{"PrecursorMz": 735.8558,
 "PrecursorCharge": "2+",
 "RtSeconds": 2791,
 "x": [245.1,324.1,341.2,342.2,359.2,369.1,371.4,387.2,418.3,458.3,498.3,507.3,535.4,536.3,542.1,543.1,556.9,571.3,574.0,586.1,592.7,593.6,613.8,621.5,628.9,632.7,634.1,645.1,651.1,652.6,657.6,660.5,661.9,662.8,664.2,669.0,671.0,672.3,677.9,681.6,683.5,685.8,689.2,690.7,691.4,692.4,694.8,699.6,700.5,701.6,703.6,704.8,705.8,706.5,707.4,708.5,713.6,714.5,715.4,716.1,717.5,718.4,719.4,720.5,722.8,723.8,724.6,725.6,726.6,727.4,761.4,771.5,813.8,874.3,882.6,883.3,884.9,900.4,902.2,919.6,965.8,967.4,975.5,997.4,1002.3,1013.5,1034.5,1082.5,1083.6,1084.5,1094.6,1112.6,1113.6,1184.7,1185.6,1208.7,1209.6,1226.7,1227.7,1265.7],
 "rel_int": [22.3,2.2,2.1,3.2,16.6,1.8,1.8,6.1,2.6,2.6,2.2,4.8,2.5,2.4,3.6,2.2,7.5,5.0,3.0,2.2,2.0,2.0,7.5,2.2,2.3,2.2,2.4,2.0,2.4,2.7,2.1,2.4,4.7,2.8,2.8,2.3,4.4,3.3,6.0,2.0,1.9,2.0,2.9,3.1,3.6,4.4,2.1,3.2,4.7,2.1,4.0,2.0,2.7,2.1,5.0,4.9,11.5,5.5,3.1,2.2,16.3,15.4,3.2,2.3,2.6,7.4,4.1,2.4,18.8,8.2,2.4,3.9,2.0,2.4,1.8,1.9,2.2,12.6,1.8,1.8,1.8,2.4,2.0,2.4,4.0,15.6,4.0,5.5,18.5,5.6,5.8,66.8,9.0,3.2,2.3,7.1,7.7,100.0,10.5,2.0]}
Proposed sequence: EAVRDAEELVNPE [95%]
Chemical formula: C61H99N17O25; Monoisotopic mass: 1469.6998 Da; Precursor mass error: -1.9 ppm; Explained intensity: 50%; Cleavages seen: 4 of 12; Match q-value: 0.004
Ions assigned: y2 at 245.1, y3 at 359.2, y4 at 458.3, y6 at 700.5, b7 at 771.5, b9 at 1013.5, b10 at 1112.6, b11 at 1226.7, y3-H2O at 341.2, y9-H2O at 997.4, b10-H2O at 1094.6, b11-H2O at 1208.7, b11-NH3 at 1209.6, y8 or b8 at 900.4, precursor-H2O^2+ at 726.6, y6 iso1 at 701.6, b10 iso1 at 1113.6, b11 iso1 at 1227.7

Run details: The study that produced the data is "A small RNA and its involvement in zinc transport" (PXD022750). Taxon: Haloferax volcanii. Recorded for this sample: strain: H66; genotype: wild type; material: cells; extract: cytosolic fraction; medium: Hv-Ca medium with uracil; time: exponential phase (OD650 0.6-0.74). Protein cleavage by trypsin. The spectra come from LTQ Orbitrap Velos, and fragmentation was by CID. Fragment masses are of low resolution, good to about 0.5 m/z.